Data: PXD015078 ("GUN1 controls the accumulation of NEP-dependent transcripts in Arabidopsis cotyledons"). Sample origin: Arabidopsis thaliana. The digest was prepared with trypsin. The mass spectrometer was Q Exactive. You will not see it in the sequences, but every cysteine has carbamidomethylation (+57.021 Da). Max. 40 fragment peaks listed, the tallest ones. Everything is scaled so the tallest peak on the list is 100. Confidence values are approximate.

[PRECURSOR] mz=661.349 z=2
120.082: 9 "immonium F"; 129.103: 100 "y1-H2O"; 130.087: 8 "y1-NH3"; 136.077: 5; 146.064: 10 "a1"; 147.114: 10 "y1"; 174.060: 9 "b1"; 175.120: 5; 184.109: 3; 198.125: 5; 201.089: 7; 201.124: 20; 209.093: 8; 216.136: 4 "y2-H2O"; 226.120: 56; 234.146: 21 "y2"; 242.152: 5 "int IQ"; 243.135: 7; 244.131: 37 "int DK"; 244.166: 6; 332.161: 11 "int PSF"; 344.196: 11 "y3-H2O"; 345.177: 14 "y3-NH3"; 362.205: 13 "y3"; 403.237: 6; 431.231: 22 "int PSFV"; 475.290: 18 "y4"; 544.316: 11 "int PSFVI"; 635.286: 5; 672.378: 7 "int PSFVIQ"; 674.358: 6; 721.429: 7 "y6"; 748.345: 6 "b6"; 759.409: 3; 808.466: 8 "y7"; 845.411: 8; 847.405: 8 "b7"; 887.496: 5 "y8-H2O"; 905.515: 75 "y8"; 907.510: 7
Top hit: (ac)-MDKPSFVIQSK (confidence 99%)
PTMs: acetylation on the N-terminus; Calculated monoisotopic mass: 1320.6748 Da; Bonds covered: 9 of 10; Order not shown by the fragments: D2-K3